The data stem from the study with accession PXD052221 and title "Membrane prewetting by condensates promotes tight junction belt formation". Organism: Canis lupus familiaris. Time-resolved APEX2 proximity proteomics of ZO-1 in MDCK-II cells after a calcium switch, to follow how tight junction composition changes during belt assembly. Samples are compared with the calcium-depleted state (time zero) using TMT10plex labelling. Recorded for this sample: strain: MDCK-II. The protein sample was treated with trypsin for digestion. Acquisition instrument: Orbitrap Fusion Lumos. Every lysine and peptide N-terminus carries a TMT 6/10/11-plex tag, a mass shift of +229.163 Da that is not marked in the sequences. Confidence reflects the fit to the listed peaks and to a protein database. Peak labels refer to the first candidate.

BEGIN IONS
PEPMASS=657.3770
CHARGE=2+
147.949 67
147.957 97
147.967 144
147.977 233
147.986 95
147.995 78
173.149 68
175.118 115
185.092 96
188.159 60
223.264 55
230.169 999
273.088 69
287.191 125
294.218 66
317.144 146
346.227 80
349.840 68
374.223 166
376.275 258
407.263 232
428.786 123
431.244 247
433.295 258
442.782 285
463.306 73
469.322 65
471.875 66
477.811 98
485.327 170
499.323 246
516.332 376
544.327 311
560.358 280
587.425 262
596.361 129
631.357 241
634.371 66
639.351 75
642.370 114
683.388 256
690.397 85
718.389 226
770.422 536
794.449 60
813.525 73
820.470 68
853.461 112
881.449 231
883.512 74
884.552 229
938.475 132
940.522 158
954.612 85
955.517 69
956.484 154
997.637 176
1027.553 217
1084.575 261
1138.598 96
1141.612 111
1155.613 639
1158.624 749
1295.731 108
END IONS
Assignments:
y1 +K 376.275
y2 +G 433.295
y3 +Y 596.361
y4 +S 683.388
y5 +S 770.422
y6 +I 883.512
y7 +G 940.522
y8 +S 1027.553
b1 +G 287.191
b2 +S 374.223
b3 +G 431.244
b4 +I 544.327
b5 +S 631.357
b6 +S 718.389
b7 +Y 881.449
b8 +G 938.475
a2 346.227
a4 516.332
a6 690.397
a7 853.461
tag ion 230.169
Leading candidate: GSGISSYGK
Confidence in the match: 99%
Lower-ranked matches: none
PTMs: only the fixed ones
Theoretical neutral mass: 1312.7393 Da
Mass error: +0.1 ppm
Intensity explained: 45%
Backbone bonds with an ion: 8 of 8
Neutral mass: 1312.739 Da
Stretches of unproven order: none